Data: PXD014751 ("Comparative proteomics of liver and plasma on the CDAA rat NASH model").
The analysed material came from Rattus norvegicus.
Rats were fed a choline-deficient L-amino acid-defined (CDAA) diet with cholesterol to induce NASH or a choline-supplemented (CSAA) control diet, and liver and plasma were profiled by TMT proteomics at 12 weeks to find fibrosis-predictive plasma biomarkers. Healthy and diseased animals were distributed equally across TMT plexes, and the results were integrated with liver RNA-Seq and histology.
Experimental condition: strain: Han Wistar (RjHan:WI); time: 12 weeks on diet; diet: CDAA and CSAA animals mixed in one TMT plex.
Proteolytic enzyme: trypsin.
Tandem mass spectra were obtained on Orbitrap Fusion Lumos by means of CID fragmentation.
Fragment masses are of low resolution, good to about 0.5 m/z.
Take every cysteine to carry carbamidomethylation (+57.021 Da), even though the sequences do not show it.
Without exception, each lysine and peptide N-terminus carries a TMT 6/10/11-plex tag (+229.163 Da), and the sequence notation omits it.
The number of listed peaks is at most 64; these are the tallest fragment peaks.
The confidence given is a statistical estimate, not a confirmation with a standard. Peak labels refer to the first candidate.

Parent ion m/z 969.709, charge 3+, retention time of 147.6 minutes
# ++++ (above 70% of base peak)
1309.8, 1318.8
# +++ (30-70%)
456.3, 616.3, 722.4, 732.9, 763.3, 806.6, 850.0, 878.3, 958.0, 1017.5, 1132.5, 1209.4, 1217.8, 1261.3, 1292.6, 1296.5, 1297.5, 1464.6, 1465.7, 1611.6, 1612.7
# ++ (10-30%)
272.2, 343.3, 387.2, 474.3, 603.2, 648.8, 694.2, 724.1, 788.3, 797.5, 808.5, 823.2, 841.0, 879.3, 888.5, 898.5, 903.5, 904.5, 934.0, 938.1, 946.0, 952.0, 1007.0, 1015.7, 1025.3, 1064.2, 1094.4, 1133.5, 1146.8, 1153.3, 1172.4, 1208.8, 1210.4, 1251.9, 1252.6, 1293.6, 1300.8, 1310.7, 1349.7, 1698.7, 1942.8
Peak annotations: [(1318.8, "b21^2+"), (1296.5, "y11"), (1209.4, "y10"), (1261.3, "b20^2+"), (878.3, "y7"), (850.0, "b13^2+"), (806.6, "b12^2+"), (1611.6, "b12"), (1464.6, "b11"), (732.9, "b11^2+"), (616.3, "b3"), (1612.7, "b12 isotope"), (1292.6, "b9"), (1132.5, "b8"), (456.3, "b2"), (1297.5, "y11 isotope"), (1217.8, "b19^2+"), (763.3, "y6"), (722.4, "y12^2+"), (1465.7, "b11 isotope"), (1017.5, "b7"), (724.1, "b11-18^2+"), (879.3, "y7 isotope"), (1094.4, "y9"), (888.5, "y15^2+"), (808.5, "y14^2+"), (272.2, "y2"), (474.3, "y4"), (946.0, "y16^2+"), (1210.4, "y10 isotope"), (1015.7, "b16^2+"), (903.5, "b6"), (1133.5, "b8 isotope"), (1146.8, "y20^2+"), (1153.3, "b18^2+"), (841.0, "b13-18^2+"), (387.2, "y3"), (1251.9, "b20-18^2+"), (1293.6, "b9 isotope"), (898.5, "b14-18^2+"), (603.2, "y5"), (788.3, "b5"), (1349.7, "b10"), (797.5, "b12-18^2+"), (648.8, "y11^2+"), (1942.8, "b15"), (1698.7, "b13"), (343.3, "b1"), (904.5, "b6 isotope")]
Rank 1: LLCN(deam)GDNDCGDFSDESDCESDPR
ID confidence: 0.95
Modified residues: deamidation on N4
Molecular formula: C110[13C]4H172N31[15N]O51S3
Cleavages seen: 20 of 22
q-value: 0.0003
Source protein: Complement component C9 (C9, Q62930)
Protein positions: 115-137
Protein's organism: Rattus norvegicus
Observed mass: 2906.105 Da